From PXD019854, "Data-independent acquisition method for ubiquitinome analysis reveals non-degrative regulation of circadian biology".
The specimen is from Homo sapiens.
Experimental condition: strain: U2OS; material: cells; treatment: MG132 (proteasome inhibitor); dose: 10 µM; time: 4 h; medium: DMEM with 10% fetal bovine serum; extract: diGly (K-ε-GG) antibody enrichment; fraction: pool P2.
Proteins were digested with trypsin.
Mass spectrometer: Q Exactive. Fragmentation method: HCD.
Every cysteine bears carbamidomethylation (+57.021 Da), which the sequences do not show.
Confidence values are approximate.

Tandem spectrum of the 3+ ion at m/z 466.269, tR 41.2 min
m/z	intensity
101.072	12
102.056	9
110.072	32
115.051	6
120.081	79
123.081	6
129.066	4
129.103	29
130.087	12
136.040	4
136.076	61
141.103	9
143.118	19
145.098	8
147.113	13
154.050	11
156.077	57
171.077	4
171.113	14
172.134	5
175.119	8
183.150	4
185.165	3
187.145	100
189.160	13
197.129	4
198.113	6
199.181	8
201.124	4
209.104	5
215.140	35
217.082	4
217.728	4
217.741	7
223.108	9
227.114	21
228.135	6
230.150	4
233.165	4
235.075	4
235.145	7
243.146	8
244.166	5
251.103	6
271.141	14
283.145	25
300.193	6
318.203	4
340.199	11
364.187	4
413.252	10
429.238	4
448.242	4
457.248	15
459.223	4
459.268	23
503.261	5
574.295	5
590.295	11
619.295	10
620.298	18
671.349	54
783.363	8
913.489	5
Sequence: TLVAVK(+114.04)PDGVQR - 99%
Mods: a diglycine remnant of ubiquitin on K6
Elemental formula: C60H105N19O19
Calculated mass: 1395.7834 Da
Matched intensity: 30%
Organism: Homo sapiens
Residues the ladder does not order: T1-L2, V3-V5, G9-Q11
Fragment matches:
- imm. Q, 101.07
- y1+, 175.12
- a2+, 187.15
- b2-H2O+, 197.13
- b2+, 215.14
- internal AVK(+114.04), 413.25
- y7-H2O++, 448.24
- y7++, 457.25
- y4+, 459.27
- y5+, 574.30
- y6+, 671.35
- y7+, 913.49